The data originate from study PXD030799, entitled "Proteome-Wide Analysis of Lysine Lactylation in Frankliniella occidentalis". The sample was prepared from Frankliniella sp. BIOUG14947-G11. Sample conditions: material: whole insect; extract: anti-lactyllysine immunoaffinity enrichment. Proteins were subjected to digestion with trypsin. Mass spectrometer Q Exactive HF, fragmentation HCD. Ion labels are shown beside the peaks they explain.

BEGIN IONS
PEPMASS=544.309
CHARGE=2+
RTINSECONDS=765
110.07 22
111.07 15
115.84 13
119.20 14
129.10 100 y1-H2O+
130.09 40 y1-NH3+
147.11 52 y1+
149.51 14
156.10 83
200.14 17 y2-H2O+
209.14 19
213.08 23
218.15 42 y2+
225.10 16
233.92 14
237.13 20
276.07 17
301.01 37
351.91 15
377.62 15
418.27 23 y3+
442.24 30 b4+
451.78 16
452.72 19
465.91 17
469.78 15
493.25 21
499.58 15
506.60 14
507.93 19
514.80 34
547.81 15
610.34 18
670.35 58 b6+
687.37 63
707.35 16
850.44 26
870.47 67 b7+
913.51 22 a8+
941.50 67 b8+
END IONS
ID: LRGDVEK(+72.02)AK (75%)
Neutral mass: 1086.603 Da